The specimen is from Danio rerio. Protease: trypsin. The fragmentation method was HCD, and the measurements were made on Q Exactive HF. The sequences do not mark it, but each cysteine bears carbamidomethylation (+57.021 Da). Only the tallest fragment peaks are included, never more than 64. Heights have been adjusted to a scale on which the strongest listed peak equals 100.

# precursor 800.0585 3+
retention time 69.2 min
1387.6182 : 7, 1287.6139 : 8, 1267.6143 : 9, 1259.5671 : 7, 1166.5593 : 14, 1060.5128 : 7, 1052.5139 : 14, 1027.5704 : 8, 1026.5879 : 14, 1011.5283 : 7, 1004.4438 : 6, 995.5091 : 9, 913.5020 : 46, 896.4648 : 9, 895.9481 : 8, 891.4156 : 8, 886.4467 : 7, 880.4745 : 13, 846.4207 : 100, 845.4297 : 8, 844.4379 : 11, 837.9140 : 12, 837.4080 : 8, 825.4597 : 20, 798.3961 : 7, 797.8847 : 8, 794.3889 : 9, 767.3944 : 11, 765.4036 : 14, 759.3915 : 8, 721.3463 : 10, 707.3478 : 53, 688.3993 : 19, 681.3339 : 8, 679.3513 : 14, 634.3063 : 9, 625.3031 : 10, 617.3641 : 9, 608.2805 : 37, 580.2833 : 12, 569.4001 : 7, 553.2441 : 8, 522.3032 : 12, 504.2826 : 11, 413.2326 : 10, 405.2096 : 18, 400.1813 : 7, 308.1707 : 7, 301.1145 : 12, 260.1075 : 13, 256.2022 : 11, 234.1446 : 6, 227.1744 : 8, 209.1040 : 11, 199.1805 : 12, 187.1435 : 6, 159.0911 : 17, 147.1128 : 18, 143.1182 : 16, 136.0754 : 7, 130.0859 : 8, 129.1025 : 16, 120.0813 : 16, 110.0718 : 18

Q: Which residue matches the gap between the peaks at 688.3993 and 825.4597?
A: They sit 137.0604 apart, and that matches histidine (H) (residue mass 137.0589).

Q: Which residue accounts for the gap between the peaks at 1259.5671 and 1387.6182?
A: The peaks are 128.0511 apart, matching glutamine (Q) with residue mass 128.0586.

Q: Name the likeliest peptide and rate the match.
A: DAGGVAHVPPGWDQWHALVGNSK
Posterior probability: 0.99
Also possible: none in contention

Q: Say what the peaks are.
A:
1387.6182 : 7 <b14>, 1287.6139 : 8 <?>, 1267.6143 : 9 <?>, 1259.5671 : 7 <b13>, 1166.5593 : 14 <?>, 1060.5128 : 7 <?>, 1052.5139 : 14 <?>, 1027.5704 : 8 <?>, 1026.5879 : 14 <?>, 1011.5283 : 7 <y9>, 1004.4438 : 6 <?>, 995.5091 : 9 <?>, 913.5020 : 46 <?>, 896.4648 : 9 <?>, 895.9481 : 8 <y16^2+>, 891.4156 : 8 <b17^2+>, 886.4467 : 7 <?>, 880.4745 : 13 <?>, 846.4207 : 100 <y15^2+>, 845.4297 : 8 <?>, 844.4379 : 11 <?>, 837.9140 : 12 <y15-17^2+>, 837.4080 : 8 <y15-18^2+>, 825.4597 : 20 <y8>, 798.3961 : 7 <?>, 797.8847 : 8 <y14^2+>, 794.3889 : 9 <precursor-17^3+>, 767.3944 : 11 <?>, 765.4036 : 14 <?>, 759.3915 : 8 <?>, 721.3463 : 10 <?>, 707.3478 : 53 <b8>, 688.3993 : 19 <y7>, 681.3339 : 8 <?>, 679.3513 : 14 <a8>, 634.3063 : 9 <?>, 625.3031 : 10 <?>, 617.3641 : 9 <y6>, 608.2805 : 37 <b7>, 580.2833 : 12 <a7>, 569.4001 : 7 <?>, 553.2441 : 8 <internal-PPGWD>, 522.3032 : 12 <?>, 504.2826 : 11 <y5>, 413.2326 : 10 <y8^2+>, 405.2096 : 18 <y4>, 400.1813 : 7 <b5>, 308.1707 : 7 <internal-VAH>, 301.1145 : 12 <b4>, 260.1075 : 13 <?>, 256.2022 : 11 <?>, 234.1446 : 6 <y2>, 227.1744 : 8 <?>, 209.1040 : 11 <internal-AH>, 199.1805 : 12 <?>, 187.1435 : 6 <?>, 159.0911 : 17 <immonium W>, 147.1128 : 18 <y1>, 143.1182 : 16 <?>, 136.0754 : 7 <?>, 130.0859 : 8 <y1-17>, 129.1025 : 16 <y1-18>, 120.0813 : 16 <?>, 110.0718 : 18 <immonium H>

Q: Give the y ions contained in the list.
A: y1, y2, y4, y5, y6, y7, y8, y9, y14, y15 and y16.

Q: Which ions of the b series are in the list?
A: b4, b5, b7, b8, b13, b14 and b17.